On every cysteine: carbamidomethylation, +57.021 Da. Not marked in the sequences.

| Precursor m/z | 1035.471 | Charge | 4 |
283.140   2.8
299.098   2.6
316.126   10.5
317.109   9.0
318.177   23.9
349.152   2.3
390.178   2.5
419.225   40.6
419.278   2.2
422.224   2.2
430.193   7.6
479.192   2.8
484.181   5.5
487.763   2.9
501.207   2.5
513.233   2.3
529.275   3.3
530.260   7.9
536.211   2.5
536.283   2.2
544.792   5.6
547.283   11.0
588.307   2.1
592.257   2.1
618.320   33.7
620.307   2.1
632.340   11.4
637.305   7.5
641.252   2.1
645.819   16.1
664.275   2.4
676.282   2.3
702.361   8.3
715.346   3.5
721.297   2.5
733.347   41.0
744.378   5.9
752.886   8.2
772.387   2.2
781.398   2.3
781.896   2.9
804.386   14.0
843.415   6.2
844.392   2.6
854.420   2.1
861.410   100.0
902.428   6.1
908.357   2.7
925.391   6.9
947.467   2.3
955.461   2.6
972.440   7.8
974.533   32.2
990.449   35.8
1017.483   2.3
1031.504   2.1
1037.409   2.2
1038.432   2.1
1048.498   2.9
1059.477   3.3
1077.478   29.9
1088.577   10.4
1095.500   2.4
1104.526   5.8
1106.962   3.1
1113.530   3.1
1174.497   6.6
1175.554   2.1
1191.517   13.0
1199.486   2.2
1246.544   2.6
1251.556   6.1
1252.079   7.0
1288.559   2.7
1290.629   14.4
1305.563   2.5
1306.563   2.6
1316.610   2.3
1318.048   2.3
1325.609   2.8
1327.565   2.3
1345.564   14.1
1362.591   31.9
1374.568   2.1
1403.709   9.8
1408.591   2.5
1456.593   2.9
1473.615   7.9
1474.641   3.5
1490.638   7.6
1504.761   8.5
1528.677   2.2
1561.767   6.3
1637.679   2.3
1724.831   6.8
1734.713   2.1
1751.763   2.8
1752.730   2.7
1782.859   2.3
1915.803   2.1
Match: LGFKGETQINSDLTGYGQWEYNFQGNNSEGADAQTGNK
Confidence: 0.99
Lower-ranked matches: n/a
Elemental formula: C178H260N50O65
Calculated monoisotopic mass: 4137.8577 Da
Bonds covered: 25 of 37
Protein: Outer membrane porin F (ompF, P02931)
Residues: 65-102
Annotation:
861.410 y9
733.347 y7
419.225 y4
990.449 y10
618.320 y6
974.533 b9
1362.591 y14
1077.478 y11
318.177 b3
645.819 b12++
1290.629 b12
1345.564 y14-NH3
804.386 y8
1191.517 y12
632.340 b6
547.283 y5
316.126 int. WE
1088.577 b10
1403.709 b13
317.109 int. NSD
1504.761 b14
702.361 b13++
752.886 b14++
1473.615 y15-NH3
530.260 y5-NH3
972.440 y10-H2O
430.193 int. INSD
1490.638 y15
637.305 b12-NH3++
1724.831 b16
1174.497 y12-NH3
1561.767 b15
744.378 b14-NH3++
1104.526 b20-NH3++
544.792 b10++
715.346 y7-H2O
529.275 y5-H2O
1059.477 y11-H2O
1106.962 y20-NH3++
1048.498 b19++
781.896 b15++ 13C
487.763 b9++
1751.763 y17
479.192 int. WEY
1288.559 y13-NH3
1306.563 y13 13C
844.392 y9-NH3
955.461 b18++
299.098 int. NSD-H2O
501.207 int. GQWE
1305.563 y13
390.178 int. NFQ
1318.048 y24++
349.152 int. YGQ
781.398 b15++
1316.610 b23-NH3++
422.224 b8-H2O++
772.387 b15-H2O++
1199.486 y22-NH3++
536.283 b10-NH3++
1734.713 y17-NH3
588.307 b11++
854.420 b16-NH3++

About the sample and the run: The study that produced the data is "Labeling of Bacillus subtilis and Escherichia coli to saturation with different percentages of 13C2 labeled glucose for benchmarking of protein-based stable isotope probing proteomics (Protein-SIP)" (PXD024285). Organisms in this study: Escherichia coli and Bacillus subtilis subsp. subtilis 6051-HGW. Sample details: strain: K12; material: cells; medium: M9 minimal medium with glucose; treatment: glucose-2-13C labeling; dose: 0% 13C2 glucose (natural abundance). Digestion of the proteins employed trypsin. Fragment spectra were generated by HCD and measured on Q Exactive Plus.